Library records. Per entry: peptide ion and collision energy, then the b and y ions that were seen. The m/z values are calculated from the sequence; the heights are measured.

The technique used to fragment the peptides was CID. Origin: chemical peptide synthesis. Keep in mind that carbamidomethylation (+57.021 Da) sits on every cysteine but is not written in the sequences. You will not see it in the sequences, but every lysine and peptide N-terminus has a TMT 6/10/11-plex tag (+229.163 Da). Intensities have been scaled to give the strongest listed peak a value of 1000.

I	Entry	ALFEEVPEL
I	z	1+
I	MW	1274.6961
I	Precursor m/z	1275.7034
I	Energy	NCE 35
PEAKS
414.291 | 20 = b2
561.360 | 40 = b3
690.402 | 100 = b4
819.445 | 560 = b5
918.513 | 1000 = b6
1015.566 | 10 = b7
1144.609 | 80 = b8

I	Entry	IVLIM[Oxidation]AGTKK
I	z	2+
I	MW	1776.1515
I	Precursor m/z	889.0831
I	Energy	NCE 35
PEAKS
343.254 | 619 = b1
376.276 | 635 = y1
442.323 | 317 = b2
481.824 | 48 = y5(2+)
555.407 | 492 = b3
611.883 | 32 = y7(2+)
668.491 | 587 = b4
701.449 | 984 = b9(2+)
717.960 | 683 = y9(2+)
733.534 | 1000 = y2
815.526 | 270 = b5
834.581 | 238 = y3
891.603 | 206 = y4
943.585 | 63 = b7
962.640 | 302 = y5
1044.632 | 444 = b8
1109.675 | 302 = y6
1222.759 | 206 = y7
1335.843 | 190 = y8
1401.890 | 492 = b9
1434.912 | 476 = y9

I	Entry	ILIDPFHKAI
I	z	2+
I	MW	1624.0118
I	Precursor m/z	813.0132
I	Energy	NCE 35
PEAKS
343.254 | 120 = b1
456.338 | 190 = b2
471.292 | 20 = y6(2+)
528.806 | 10 = y7(2+)
560.397 | 80 = y3
569.422 | 140 = b3
585.348 | 10 = y8(2+)
641.890 | 30 = y9(2+)
684.449 | 1000 = b4
697.456 | 100 = y4
711.947 | 170 = b8(2+)
747.466 | 220 = b9(2+)
781.502 | 60 = b5
844.524 | 10 = y5
928.570 | 30 = b6
941.577 | 1000 = y6
1056.604 | 150 = y7
1065.629 | 30 = b7
1169.688 | 100 = y8
1282.772 | 120 = y9

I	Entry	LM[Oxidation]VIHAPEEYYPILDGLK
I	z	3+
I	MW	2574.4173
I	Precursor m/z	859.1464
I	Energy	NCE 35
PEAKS
343.254 | 30 = b1
376.276 | 202 = y1
420.254 | 51 = b5(2+)
455.773 | 61 = b6(2+)
489.360 | 51 = y2
490.290 | 20 = b2
492.818 | 141 = y7(2+)
546.381 | 293 = y3
568.820 | 51 = b8(2+)
574.350 | 51 = y8(2+)
589.358 | 30 = b3
633.342 | 162 = b9(2+)
655.882 | 20 = y9(2+)
661.408 | 222 = y4
702.442 | 81 = b4
714.873 | 485 = b10(2+)
720.403 | 20 = y10(2+)
774.492 | 202 = y5
784.924 | 30 = y11(2+)
796.405 | 636 = b11(2+)
833.451 | 81 = y12(2+)
839.501 | 111 = b5
844.931 | 61 = b12(2+)
887.576 | 91 = y6
901.473 | 202 = b13(2+)
910.538 | 242 = b6
937.498 | 151 = y14(2+)
958.016 | 182 = b14(2+)
984.629 | 1000 = y7
1007.591 | 10 = b7
1015.529 | 283 = b15(2+)
1043.575 | 81 = y16(2+)
1100.582 | 232 = b17(2+)
1117.092 | 20 = y17(2+)
1147.692 | 141 = y8
1265.676 | 10 = b9
1310.756 | 51 = y9
1428.740 | 30 = b10
1439.798 | 20 = y10
1591.803 | 61 = b11
1665.894 | 40 = y12

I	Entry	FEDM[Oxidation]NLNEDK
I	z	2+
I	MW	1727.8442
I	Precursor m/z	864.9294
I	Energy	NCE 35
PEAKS
376.276 | 600 = y1
377.239 | 140 = b1
491.303 | 130 = y2
506.281 | 150 = b2
620.345 | 90 = y3
621.308 | 1000 = b3
676.814 | 10 = y9(2+)
734.388 | 130 = y4
768.344 | 40 = b4
847.472 | 140 = y5
882.386 | 30 = b5
961.515 | 80 = y6
995.471 | 50 = b6
1108.551 | 310 = y7
1109.513 | 160 = b7
1223.578 | 60 = y8
1238.556 | 60 = b8
1352.620 | 40 = y9
1353.583 | 280 = b9

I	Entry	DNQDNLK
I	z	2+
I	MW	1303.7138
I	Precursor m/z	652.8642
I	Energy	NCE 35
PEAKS
345.197 | 230 = b1
359.718 | 20 = y4(2+)
376.276 | 330 = y1
459.240 | 80 = b2
489.360 | 130 = y2
587.299 | 160 = b3
603.403 | 1000 = y3
702.326 | 1000 = b4
718.430 | 140 = y4
816.369 | 130 = b5
846.488 | 80 = y5
929.453 | 170 = b6
960.531 | 300 = y6

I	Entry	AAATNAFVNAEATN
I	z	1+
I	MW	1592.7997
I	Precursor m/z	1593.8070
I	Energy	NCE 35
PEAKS
544.329 | 80 = b4
658.372 | 290 = b5
718.337 | 10 = y7
729.409 | 530 = b6
876.478 | 770 = b7
975.546 | 900 = b8
1089.589 | 520 = b9
1160.626 | 580 = b10
1289.669 | 1000 = b11
1360.706 | 670 = b12
1461.754 | 630 = b13

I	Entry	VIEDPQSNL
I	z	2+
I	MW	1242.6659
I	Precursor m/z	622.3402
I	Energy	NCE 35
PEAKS
246.145 | 219 = y2
329.239 | 94 = b1
333.177 | 219 = y3
442.323 | 281 = b2
558.288 | 406 = y5
571.365 | 813 = b3
673.315 | 313 = y6
686.392 | 1000 = b4
783.445 | 62 = b5
802.358 | 125 = y7
911.504 | 781 = b6
915.442 | 125 = y8
998.536 | 594 = b7

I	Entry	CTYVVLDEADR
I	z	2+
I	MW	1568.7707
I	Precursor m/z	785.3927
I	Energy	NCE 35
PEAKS
359.672 | 20 = y6(2+)
361.183 | 60 = y3
390.201 | 70 = b1
490.226 | 350 = y4
491.249 | 90 = b2
605.253 | 40 = y5
654.312 | 120 = b3
718.337 | 60 = y6
753.380 | 1000 = b4
817.405 | 80 = y7
852.449 | 210 = b5
916.473 | 60 = y8
965.533 | 110 = b6
1079.537 | 80 = y9
1080.560 | 460 = b7
1180.584 | 110 = y10
1209.602 | 50 = b8
1280.639 | 20 = b9
1395.666 | 190 = b10

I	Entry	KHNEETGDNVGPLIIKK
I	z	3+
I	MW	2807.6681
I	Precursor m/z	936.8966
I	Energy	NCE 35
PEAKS
376.276 | 296 = y1
423.812 | 111 = y3(2+)
480.355 | 111 = y4(2+)
484.290 | 111 = b4(2+)
548.811 | 148 = b5(2+)
585.423 | 407 = y6(2+)
587.428 | 222 = b1
599.335 | 74 = b6(2+)
613.934 | 815 = y7(2+)
627.846 | 74 = b7(2+)
663.468 | 185 = y8(2+)
685.359 | 926 = b8(2+)
720.489 | 889 = y9(2+)
724.487 | 222 = b2
733.534 | 667 = y2
742.381 | 1000 = b9(2+)
778.003 | 593 = y10(2+)
791.915 | 852 = b10(2+)
806.514 | 148 = y11(2+)
820.426 | 296 = b11(2+)
838.530 | 148 = b3
846.618 | 704 = y3
857.037 | 333 = y12(2+)
868.952 | 259 = b12(2+)
921.559 | 148 = y13(2+)
925.494 | 185 = b13(2+)
959.702 | 296 = y4
967.573 | 148 = b4
982.036 | 148 = b14(2+)
986.080 | 74 = y14(2+)
1038.578 | 148 = b15(2+)
1043.101 | 111 = y15(2+)
1072.786 | 111 = y5
1096.615 | 148 = b5
1111.631 | 185 = y16(2+)
1169.839 | 370 = y6
1217.207 | 222 = b16(2+)
1226.860 | 1000 = y7
1325.928 | 704 = y8
1369.711 | 481 = b8
1439.971 | 222 = y9
1483.754 | 74 = b9
1554.998 | 74 = y10
1582.823 | 111 = b10
1639.844 | 74 = b11

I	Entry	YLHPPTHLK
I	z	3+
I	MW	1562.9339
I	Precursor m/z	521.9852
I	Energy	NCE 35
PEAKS
313.713 | 50 = y3(2+)
322.192 | 40 = b3(2+)
364.237 | 20 = y4(2+)
370.718 | 20 = b4(2+)
376.276 | 100 = y1
393.234 | 30 = b1
412.763 | 70 = y5(2+)
461.290 | 1000 = y6(2+)
469.768 | 30 = b6(2+)
489.360 | 90 = y2
506.318 | 130 = b2
529.819 | 20 = y7(2+)
538.298 | 40 = b7(2+)
594.840 | 40 = b8(2+)
626.419 | 60 = y3
643.377 | 580 = b3
727.466 | 30 = y4
824.519 | 50 = y5
921.572 | 20 = y6

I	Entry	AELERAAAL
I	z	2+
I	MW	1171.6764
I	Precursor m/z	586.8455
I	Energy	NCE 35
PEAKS
203.139 | 40 = y2
315.682 | 300 = y6(2+)
345.213 | 10 = y4
372.224 | 50 = y7(2+)
414.742 | 20 = b5(2+)
430.250 | 20 = b2
436.745 | 110 = y8(2+)
450.261 | 20 = b6(2+)
485.780 | 470 = b7(2+)
501.314 | 10 = y5
521.298 | 1000 = b8(2+)
543.334 | 100 = b3
630.357 | 40 = y6
743.441 | 10 = y7
872.484 | 40 = y8
970.552 | 100 = b7
1041.589 | 30 = b8

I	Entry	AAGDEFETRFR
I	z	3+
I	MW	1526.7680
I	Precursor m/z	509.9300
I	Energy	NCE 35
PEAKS
175.119 | 60 = y1
290.172 | 440 = y4(2+)
301.207 | 40 = b1
322.187 | 90 = y2
354.693 | 20 = y5(2+)
372.244 | 40 = b2
428.227 | 830 = y6(2+)
429.266 | 80 = b3
478.288 | 20 = y3
492.749 | 920 = y7(2+)
544.293 | 1000 = b4
550.262 | 20 = y8(2+)
578.773 | 20 = y9(2+)
579.336 | 50 = y4
603.801 | 150 = b9(2+)
614.291 | 70 = y10(2+)
673.335 | 530 = b5
677.335 | 160 = b10(2+)
708.379 | 20 = y5
820.404 | 70 = b6
855.447 | 10 = y6
949.446 | 140 = b7

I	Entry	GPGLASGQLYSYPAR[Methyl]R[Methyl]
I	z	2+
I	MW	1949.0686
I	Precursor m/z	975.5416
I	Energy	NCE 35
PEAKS
287.192 | 100 = b1
359.251 | 330 = y2
384.244 | 40 = b2
430.288 | 10 = y3
441.266 | 220 = b3
527.341 | 150 = y4
554.350 | 510 = b4
591.325 | 50 = y9(2+)
619.836 | 40 = y10(2+)
625.387 | 490 = b5
663.352 | 20 = y11(2+)
690.405 | 100 = y5
698.870 | 50 = y12(2+)
712.419 | 310 = b6
755.412 | 120 = y13(2+)
769.441 | 120 = b7
777.437 | 70 = y6
783.923 | 80 = y14(2+)
832.449 | 370 = y15(2+)
881.478 | 620 = b15(2+)
897.499 | 840 = b8
940.500 | 600 = y7
1010.583 | 410 = b9
1053.584 | 150 = y8
1173.646 | 470 = b10
1181.643 | 20 = y9
1238.664 | 60 = y10
1260.679 | 420 = b11
1325.696 | 110 = y11
1396.733 | 270 = y12
1423.742 | 680 = b12
1520.795 | 20 = b13
1591.832 | 250 = b14
1663.891 | 40 = y15
1761.948 | 1000 = b15